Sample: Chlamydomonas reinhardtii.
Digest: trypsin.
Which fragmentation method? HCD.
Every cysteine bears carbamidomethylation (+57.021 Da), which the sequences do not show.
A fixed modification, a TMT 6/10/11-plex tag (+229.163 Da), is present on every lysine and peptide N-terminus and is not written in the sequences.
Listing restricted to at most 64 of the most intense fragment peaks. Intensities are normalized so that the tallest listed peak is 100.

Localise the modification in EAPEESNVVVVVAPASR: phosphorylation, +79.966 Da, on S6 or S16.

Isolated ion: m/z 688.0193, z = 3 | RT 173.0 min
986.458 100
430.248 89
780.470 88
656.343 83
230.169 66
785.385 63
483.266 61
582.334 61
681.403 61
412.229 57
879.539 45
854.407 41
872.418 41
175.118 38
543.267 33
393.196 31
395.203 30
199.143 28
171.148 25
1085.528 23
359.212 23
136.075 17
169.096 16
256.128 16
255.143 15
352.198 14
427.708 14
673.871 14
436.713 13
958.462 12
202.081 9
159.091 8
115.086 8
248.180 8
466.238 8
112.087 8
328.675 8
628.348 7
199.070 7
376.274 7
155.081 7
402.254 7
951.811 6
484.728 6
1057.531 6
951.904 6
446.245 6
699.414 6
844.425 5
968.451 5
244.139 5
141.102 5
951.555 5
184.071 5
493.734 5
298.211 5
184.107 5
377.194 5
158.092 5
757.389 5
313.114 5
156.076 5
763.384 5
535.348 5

Localization to S16 is in line with b6+ at 872.418, b7+ at 986.458 and b8+ at 1085.528; localization to S6 is not. Assigned site S16: EAPEESNVVVVVAPAS[Phospho]R.

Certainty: confident, 99%
Peak assignments: imm R-NH3 112.087, internal-AP-CO 141.102, y1-NH3+ 158.092, internal-AP 169.096, internal-VV-CO 171.148, y1+ 175.118, internal-SN-H2O 184.071, internal-VV 199.143, internal-SN 202.081, whole tag 230.169, y2-H3PO4+ 244.139, internal-VVV 298.211, b1+ 359.212, a2+ 402.254, y4-H3PO4+ 412.229, b2+ 430.248, y5-H3PO4+ 483.266, y6-H3PO4+ 582.334, a4+ 628.348, b4+ 656.343, y7-H3PO4+ 681.403, a5+ 757.389, y8-H3PO4+ 780.470, b5+ 785.385, a6+ 844.425, b6-H2O+ 854.407, b6+ 872.418, y9-H3PO4+ 879.539, a7+ 958.462, b7-H2O+ 968.451, b7+ 986.458, a8+ 1057.531, b8+ 1085.528